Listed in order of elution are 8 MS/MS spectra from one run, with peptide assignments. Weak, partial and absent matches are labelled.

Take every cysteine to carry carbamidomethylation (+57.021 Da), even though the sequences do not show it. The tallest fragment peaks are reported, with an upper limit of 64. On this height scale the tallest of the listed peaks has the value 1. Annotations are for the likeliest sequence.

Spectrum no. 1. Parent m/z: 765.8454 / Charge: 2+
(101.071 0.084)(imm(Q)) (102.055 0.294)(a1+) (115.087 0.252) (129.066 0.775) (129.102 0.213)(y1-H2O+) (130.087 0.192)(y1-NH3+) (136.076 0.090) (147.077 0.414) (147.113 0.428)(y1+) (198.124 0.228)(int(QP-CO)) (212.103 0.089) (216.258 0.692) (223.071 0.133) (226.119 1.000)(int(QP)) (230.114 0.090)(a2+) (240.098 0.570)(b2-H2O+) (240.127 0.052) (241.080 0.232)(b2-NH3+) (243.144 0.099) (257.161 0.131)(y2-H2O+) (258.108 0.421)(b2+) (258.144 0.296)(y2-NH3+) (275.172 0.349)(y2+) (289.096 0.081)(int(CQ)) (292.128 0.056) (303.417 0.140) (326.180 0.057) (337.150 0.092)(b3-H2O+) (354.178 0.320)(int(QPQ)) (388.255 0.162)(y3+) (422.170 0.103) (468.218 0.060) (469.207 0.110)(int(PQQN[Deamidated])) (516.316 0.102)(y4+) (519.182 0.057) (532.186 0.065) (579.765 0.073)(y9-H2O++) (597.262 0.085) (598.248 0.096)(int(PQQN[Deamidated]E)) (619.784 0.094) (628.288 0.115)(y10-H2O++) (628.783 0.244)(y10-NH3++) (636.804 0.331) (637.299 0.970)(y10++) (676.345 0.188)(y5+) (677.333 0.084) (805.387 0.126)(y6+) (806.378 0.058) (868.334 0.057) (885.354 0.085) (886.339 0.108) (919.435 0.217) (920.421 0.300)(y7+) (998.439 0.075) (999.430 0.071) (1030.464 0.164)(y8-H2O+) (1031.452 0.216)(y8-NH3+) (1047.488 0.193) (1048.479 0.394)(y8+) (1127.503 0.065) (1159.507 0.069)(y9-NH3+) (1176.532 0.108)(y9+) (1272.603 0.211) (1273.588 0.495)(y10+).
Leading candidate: EQPQQN[Deamidated]ECQIQK - highly likely; else EQPQQ[Deamidated]NECQIQK - less likely
Monoisotopic mass: 1529.6780 Da
Precursor mass error: -1.2 ppm
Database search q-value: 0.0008
Observed mass: 1529.676 Da

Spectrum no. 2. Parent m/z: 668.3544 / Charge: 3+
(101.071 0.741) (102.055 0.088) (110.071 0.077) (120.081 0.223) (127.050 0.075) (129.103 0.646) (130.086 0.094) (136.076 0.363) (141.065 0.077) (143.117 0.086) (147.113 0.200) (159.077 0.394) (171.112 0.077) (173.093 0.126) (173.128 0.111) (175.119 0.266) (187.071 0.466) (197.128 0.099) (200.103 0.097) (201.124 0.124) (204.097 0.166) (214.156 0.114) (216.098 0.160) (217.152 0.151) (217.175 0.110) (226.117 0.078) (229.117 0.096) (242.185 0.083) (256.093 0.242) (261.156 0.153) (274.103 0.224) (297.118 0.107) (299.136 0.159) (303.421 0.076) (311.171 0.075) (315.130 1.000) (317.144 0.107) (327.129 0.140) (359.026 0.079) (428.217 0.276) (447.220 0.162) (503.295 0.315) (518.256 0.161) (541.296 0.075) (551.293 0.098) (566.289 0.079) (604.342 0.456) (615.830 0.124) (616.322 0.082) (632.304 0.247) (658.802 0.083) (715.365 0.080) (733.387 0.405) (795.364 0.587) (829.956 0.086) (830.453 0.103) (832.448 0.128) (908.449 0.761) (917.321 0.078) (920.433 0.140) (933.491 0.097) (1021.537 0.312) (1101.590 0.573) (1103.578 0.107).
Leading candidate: no confident match
Observed mass: 2002.041 Da

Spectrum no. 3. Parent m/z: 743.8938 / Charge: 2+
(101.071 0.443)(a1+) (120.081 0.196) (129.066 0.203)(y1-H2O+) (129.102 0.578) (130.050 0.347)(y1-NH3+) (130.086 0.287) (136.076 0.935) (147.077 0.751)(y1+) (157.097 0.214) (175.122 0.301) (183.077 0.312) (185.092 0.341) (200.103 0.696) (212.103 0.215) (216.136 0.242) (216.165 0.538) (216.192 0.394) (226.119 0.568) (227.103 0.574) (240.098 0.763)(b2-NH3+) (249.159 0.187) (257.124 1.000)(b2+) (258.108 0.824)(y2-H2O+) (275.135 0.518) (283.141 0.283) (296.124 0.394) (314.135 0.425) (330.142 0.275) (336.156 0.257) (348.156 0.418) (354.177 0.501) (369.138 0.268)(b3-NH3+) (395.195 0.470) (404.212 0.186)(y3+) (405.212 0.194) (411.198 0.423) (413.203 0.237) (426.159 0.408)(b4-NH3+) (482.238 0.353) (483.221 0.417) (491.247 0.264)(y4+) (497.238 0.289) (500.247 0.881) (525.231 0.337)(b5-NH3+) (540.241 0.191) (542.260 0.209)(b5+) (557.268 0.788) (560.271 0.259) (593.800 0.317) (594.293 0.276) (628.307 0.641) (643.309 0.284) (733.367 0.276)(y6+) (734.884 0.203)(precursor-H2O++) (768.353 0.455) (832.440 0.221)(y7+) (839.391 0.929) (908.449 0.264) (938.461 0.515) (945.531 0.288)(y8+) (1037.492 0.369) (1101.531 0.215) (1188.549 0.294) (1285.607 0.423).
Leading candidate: QQEGVIVELSKEQ - highly likely; else QQEGVIVEISKEQ - less likely
Monoisotopic mass: 1485.7675 Da
Precursor mass error: +3.7 ppm
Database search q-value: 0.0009
Observed mass: 1485.773 Da

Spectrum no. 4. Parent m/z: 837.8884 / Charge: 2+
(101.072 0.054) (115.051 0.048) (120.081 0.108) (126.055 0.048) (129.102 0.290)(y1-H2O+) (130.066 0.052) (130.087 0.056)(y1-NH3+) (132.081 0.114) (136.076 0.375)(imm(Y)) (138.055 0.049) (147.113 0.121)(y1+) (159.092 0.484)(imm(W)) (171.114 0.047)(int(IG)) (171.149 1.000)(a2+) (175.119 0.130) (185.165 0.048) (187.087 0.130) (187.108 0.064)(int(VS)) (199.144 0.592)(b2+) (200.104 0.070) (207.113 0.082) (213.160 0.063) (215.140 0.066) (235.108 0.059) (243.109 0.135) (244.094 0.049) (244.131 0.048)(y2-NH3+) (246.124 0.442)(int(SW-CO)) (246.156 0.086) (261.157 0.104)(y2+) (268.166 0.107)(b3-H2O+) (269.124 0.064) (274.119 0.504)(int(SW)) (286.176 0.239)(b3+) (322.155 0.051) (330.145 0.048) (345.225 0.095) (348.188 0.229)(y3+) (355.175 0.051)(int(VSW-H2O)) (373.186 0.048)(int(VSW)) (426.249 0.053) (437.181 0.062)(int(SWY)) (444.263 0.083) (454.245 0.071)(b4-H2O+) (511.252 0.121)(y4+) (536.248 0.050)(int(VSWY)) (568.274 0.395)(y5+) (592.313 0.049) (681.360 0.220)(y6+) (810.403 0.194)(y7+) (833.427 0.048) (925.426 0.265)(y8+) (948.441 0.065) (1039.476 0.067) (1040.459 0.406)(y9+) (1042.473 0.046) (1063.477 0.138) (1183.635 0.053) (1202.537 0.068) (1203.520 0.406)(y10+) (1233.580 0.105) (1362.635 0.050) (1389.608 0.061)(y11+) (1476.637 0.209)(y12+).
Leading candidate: VVSWYDN[Deamidated]EIGYSNK - almost certain
Monoisotopic mass: 1673.7573 Da
Precursor mass error: +2.9 ppm
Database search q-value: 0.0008
Observed mass: 1673.762 Da

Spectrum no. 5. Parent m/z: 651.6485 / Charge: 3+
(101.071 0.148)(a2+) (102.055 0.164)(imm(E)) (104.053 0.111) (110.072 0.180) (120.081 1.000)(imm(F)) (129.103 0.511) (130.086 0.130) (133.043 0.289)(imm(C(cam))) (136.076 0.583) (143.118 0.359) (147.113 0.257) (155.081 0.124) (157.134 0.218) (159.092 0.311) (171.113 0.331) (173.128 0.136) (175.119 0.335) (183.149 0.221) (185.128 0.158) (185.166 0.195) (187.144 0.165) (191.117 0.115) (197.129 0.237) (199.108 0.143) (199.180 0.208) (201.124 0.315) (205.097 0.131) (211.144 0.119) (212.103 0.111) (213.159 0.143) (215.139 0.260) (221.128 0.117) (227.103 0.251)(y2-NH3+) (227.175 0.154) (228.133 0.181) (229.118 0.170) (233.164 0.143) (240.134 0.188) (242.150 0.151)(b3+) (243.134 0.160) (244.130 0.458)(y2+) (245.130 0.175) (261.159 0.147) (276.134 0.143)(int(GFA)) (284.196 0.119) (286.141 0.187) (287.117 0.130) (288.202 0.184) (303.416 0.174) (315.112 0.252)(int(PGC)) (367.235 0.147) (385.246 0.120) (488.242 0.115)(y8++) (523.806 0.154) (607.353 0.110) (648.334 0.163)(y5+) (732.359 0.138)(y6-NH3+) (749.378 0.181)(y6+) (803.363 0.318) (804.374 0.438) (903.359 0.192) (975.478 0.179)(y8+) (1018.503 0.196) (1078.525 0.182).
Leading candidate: GAIGFAFPGCPETFEKPQ - more likely than not
Observed mass: 1951.924 Da

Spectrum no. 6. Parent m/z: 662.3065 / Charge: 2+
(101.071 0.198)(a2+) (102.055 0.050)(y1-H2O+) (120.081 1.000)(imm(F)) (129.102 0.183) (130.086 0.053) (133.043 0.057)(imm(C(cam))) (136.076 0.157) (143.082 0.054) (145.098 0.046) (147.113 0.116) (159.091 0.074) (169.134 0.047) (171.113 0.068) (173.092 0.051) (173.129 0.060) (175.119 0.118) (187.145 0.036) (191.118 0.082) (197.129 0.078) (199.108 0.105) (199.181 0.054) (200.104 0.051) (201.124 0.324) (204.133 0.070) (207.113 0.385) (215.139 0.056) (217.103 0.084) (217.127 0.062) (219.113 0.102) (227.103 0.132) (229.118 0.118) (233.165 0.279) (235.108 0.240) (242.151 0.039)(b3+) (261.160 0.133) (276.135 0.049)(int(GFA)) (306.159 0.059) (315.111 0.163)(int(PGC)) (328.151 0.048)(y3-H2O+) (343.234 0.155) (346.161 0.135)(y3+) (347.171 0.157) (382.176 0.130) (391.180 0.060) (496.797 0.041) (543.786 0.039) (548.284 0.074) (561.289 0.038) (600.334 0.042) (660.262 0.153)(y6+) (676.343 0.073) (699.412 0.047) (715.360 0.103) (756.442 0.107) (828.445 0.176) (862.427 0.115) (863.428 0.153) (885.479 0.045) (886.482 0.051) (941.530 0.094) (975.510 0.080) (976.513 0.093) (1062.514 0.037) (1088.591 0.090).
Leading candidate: GAIGFAFPGCPET - about even
Observed mass: 1322.598 Da

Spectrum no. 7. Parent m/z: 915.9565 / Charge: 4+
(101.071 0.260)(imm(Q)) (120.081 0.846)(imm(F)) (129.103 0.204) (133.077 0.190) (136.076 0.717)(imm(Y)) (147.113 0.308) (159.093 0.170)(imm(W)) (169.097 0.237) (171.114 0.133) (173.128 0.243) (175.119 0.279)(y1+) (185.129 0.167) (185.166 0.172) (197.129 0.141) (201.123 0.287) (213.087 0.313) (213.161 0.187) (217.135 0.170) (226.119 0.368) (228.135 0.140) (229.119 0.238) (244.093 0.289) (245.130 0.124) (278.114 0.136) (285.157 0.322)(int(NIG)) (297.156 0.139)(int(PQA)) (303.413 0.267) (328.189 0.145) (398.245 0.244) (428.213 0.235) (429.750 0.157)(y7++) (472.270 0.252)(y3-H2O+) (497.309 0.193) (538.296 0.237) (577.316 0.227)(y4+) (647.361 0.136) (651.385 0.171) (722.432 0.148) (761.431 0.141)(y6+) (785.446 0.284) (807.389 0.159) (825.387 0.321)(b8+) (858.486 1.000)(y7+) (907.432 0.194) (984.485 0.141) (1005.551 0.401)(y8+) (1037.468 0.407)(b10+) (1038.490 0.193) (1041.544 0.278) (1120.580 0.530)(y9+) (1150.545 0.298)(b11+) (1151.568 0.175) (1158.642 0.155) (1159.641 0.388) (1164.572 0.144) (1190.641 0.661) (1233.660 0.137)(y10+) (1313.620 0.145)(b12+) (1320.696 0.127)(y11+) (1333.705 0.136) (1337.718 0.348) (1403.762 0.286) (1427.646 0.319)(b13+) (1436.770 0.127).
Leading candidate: HNIGQTSSPDIYNPQAGSVTTATSLDFPALSW[Oxidation]LR - about even
Observed mass: 3659.797 Da

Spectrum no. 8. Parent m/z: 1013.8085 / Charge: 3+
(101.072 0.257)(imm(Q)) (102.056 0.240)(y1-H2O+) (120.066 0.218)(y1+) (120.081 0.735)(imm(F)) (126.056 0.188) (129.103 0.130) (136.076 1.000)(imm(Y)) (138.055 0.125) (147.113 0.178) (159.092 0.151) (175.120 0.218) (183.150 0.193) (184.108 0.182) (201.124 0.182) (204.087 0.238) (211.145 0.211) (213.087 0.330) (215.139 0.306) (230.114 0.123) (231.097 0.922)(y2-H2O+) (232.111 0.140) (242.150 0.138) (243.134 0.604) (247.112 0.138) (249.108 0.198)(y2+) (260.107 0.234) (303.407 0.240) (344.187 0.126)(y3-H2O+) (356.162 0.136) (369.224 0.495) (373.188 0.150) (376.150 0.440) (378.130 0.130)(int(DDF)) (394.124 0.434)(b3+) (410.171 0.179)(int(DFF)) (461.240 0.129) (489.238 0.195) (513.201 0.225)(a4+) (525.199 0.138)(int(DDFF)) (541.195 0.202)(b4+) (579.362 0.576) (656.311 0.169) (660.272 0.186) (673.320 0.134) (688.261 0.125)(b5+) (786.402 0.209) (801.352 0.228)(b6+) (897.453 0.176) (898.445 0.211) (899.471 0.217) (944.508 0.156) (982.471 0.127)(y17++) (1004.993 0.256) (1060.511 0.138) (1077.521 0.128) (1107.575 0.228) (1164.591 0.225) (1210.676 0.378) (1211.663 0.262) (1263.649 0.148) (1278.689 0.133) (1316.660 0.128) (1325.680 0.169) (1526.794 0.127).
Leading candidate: YDDFFLSSTQAQQSYLQGFSHNILET - highly likely
Monoisotopic mass: 3038.3934 Da
Precursor mass error: +3.4 ppm
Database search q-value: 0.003
Observed mass: 3038.404 Da

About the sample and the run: The protein sample was treated with trypsin for digestion. The method of fragmentation was HCD.